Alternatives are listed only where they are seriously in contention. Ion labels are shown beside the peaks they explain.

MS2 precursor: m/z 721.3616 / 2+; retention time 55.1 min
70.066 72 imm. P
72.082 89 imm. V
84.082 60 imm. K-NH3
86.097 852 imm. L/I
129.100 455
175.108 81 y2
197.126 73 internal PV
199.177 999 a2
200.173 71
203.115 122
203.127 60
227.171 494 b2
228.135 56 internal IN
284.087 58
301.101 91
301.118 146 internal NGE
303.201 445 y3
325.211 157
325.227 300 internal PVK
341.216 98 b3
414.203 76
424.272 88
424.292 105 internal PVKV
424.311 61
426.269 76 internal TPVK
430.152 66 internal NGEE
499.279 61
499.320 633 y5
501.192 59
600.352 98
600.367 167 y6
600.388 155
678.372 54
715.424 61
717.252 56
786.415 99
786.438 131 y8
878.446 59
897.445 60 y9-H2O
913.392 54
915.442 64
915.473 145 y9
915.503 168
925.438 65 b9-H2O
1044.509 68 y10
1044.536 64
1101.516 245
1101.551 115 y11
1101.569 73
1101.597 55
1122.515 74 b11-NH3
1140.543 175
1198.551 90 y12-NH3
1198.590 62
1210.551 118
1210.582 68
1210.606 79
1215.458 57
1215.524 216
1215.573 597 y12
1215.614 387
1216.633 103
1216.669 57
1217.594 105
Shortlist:
1. LINGEEADTPVKVG, probability 99%
Modifications: none
Chemical formula: C62H104N16O23
Explained intensity: 60%
Bond coverage: 9 of 13
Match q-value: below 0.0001
Species: Limosilactobacillus reuteri
Precursor neutral mass: 1440.709 Da
Order taken from the database: A7-D8, P10-V11, V13-G14

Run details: Cells removed by repeated centrifugation and 0.45 µm filtration; vesicles pelleted by ultracentrifugation. Pellets lysed by pressure in n-propanol/ammonium bicarbonate; pressure-cycling trypsin digestion; C18 nano-LC 180 min gradient, TripleTOF 5600 data-dependent MS/MS. Recorded for this sample: organism: Lactobacillus reuteri; strain: ATCC 23272; material: cell pellet; time: 60 h growth; medium: MRS broth, anaerobic. Protease for the digest: trypsin. Instrument = TripleTOF 5600.